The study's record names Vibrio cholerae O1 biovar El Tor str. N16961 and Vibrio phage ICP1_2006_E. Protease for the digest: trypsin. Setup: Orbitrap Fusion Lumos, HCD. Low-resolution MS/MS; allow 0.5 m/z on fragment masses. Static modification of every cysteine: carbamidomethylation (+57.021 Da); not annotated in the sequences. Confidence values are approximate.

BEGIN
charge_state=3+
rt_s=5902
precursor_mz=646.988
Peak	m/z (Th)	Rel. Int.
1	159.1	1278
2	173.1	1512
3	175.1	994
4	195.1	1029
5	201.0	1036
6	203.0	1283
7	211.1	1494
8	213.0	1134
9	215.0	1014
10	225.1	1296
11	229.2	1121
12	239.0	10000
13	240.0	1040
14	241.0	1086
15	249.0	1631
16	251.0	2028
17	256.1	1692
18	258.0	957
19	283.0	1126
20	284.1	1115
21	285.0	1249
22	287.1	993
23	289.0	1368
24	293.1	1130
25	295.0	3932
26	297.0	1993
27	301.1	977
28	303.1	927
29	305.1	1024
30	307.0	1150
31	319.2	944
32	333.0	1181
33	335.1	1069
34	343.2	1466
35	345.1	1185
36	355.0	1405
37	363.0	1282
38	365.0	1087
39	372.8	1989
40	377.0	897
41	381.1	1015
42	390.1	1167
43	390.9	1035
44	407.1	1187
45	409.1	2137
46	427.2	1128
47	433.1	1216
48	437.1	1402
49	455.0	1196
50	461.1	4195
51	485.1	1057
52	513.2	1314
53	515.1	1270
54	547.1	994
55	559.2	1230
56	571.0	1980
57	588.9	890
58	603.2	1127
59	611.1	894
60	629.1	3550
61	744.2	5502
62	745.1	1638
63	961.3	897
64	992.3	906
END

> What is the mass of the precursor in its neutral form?
M = (m/z − 1.00728) × 3 = 1937.942 Da.

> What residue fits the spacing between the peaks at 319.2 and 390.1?
Delta = 70.9; match: alanine (A) (residue mass 71.0).

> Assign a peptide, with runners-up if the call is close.
1) AEGINYEVATFPWAASGR [very strong]

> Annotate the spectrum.
y(1) 175.1 | y(3) 319.2 | y(4) 390.1 | y(5) 461.1 | y(7) 744.2 | y(9) 992.3 | b(2) 201.0 | b(3) 258.0 | b(5) 485.1 | a(2) 173.1 | Imm-W 159.1 | y(7) M+1 745.1

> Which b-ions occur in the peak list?
b2, b3 and b5.

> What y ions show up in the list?
y1, y3, y4, y5, y7 and y9.

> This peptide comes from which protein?
Dihydrolipoyl dehydrogenase (lpd, Q9KPF6, Vibrio cholerae), residues 369 to 386.